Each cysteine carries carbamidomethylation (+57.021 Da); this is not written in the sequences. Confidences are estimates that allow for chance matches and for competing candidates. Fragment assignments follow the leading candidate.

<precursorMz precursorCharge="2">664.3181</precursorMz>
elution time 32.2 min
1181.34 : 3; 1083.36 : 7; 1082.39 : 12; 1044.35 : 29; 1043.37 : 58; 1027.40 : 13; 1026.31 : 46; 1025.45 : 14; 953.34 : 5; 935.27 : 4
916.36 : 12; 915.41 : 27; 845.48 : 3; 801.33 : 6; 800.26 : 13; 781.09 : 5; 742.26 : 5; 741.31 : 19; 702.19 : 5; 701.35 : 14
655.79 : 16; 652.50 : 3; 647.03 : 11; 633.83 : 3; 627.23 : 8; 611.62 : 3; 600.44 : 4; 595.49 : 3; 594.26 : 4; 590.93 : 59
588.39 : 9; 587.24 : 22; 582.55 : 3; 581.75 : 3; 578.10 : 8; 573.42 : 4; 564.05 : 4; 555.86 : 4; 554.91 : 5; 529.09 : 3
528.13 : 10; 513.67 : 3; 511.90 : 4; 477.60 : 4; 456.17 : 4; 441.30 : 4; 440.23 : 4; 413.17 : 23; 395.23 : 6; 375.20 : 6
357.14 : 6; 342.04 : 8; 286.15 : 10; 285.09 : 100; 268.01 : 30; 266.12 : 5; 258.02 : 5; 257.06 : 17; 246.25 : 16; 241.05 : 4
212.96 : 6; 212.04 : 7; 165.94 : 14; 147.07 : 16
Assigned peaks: 147.07 [y1], 246.25 [y2], 375.20 [y3], 587.24 [y5], 701.35 [y6], 800.26 [y7], 915.41 [y8], 1043.37 [y9], 590.93 [y10++], 285.09 [b2], 413.17 [b3], 528.13 [b4], 627.23 [b5], 741.31 [b6], 953.34 [b8], 1082.39 [b9], 1181.34 [b10], 357.14 [y3-H2O], 1025.45 [y9-H2O], 395.23 [b3-H2O], 935.27 [b8-H2O], 257.06 [a2], 529.09 [b4 13C], 588.39 [y5 13C], 702.19 [y6 13C], 742.26 [b6 13C], 801.33 [y7 13C], 916.36 [y8 13C], 1044.35 [y9 13C], 1083.36 [b9 13C]
Candidates, best first: {"FHQDVNPDEVK": "99%"}
PTMs: none | Molecular formula: C58H86N16O20 | Monoisotopic mass: 1326.6204 Da | Mass error: +0.9 ppm | Cleavages seen: 9 of 10 | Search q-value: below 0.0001 | Source protein: Glutamate dehydrogenase (gluD, D6GU59) | Position in protein: 75-85 | Stretches of unproven order: P7-D8

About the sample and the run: The sample was obtained from Filifactor alocis. Digest: trypsin. Instrument = Orbitrap Fusion; fragmentation = HCD. Fragments were measured at unit resolution, so match them within 0.5 m/z.